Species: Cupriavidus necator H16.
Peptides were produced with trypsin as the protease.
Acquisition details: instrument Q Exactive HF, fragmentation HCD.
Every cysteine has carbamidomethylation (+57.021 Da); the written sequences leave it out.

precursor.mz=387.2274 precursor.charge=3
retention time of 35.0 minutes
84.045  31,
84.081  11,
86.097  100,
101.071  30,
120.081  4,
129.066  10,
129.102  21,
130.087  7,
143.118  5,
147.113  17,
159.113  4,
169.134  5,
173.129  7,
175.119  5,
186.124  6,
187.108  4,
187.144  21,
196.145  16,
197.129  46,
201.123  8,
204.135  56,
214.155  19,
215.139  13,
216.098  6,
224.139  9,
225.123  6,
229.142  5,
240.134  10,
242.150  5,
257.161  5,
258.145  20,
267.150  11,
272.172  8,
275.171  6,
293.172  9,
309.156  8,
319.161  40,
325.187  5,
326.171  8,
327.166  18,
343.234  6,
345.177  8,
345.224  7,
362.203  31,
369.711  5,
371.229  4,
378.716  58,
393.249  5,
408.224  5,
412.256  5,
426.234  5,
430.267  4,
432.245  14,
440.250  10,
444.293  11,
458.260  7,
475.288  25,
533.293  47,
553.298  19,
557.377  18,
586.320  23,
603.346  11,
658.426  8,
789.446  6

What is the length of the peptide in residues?
11 residues long.

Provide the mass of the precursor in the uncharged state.
The m/z less the proton mass (1.00728), all multiplied by 3, is 1158.660 Da.

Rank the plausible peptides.
LSGLSVQISQK
Assignment confidence: 99%
Alternative assignments: none in contention

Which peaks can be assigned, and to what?
| m/z | ion |
|---|---|
| 84.045 | immonium Q-NH3 |
| 84.081 | immonium K-NH3 |
| 86.097 | immonium L/I |
| 101.071 | immonium Q |
| 129.102 | y1-H2O |
| 130.087 | y1-NH3 |
| 147.113 | y1 |
| 173.129 | a2 |
| 201.123 | b2 |
| 229.142 | y4-H2O²⁺ |
| 240.134 | b3-H2O |
| 257.161 | y2-H2O |
| 258.145 | b3 |
| 275.171 | y2 |
| 293.172 | y5-H2O²⁺ |
| 343.234 | a4 |
| 345.177 | y3-NH3 |
| 362.203 | y3 |
| 371.229 | b4 |
| 430.267 | a5 |
| 440.250 | b5-H2O |
| 458.260 | b5 |
| 475.288 | y4 |
| 586.320 | y5-NH3 |
| 603.346 | y5 |
| 789.446 | y7 |

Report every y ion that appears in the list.
y1, y2, y3, y4, y5 and y7.

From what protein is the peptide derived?
Large ribosomal subunit protein bL9 (rplI, Q0K9E8), residues 72 to 82.

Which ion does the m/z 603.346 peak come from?
m/z 603.346: y5, the last 5 residues (QISQK), charge 1+.

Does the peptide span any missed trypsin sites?
Missed cleavages: none.